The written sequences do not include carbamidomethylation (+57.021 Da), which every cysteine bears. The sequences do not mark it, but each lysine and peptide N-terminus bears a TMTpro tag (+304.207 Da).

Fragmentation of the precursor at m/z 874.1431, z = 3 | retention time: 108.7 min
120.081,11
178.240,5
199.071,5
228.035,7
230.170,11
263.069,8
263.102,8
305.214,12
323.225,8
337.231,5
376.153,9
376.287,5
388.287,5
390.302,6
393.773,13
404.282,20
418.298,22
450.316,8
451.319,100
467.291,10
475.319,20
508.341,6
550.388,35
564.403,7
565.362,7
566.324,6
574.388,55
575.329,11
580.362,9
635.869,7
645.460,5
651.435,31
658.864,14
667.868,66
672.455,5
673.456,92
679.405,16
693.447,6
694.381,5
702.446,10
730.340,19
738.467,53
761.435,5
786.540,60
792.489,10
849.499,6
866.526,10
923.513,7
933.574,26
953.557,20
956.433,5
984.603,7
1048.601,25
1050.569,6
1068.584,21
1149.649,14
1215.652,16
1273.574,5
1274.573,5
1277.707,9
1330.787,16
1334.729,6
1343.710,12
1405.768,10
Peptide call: VAVVLM[Oxidation]DTQGAFDSQSTVK [99%]
Modified residues: oxidation on M6
Error: -0.0 ppm
Explained intensity: 67%
Cleavages seen: 18 of 18
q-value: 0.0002
Protein: Atlastin-3 (ATL3, Q6DD88)
Taxon: Homo sapiens
Annotation: 451.32 is y1, 550.39 is y2, 651.44 is y3, 738.47 is y4, 866.53 is y5, 953.56 is y6, 1068.58 is y7, 1215.65 is y8, 1343.71 is y10, 404.28 is b1, 475.32 is b2, 574.39 is b3, 673.46 is b4, 786.54 is b5, 933.57 is b6, 1048.60 is b7, 1149.65 is b8, 1277.71 is b9, 1334.73 is b10, 1405.77 is b11, 849.50 is y5-NH3, 1050.57 is y7-H2O, 984.60 is b7-CH4SO, 376.29 is a1, 645.46 is a4, 263.07 is M[Oxidation]D internal, 263.10 is FD internal, 376.15 is LM[Oxidation]D internal, 120.08 is Imm-F, 305.21 is whole tag

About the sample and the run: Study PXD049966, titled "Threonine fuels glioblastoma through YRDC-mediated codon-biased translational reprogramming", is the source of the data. Material from Homo sapiens was analysed. The study asks how threonine and the tRNA t6A-modifying enzyme YRDC support elevated translation in glioblastoma stem cells. Proteomes of patient-derived glioblastoma stem cells grown in control or threonine-altered medium were compared using multiplexed TMTpro labelling. Recorded for this sample: strain: GSC456; material: glioblastoma stem cells; health: glioblastoma; fraction: 04. Enzyme used for proteolysis: trypsin. The mass spectrometer used was Orbitrap Fusion Lumos, with HCD as the fragmentation method.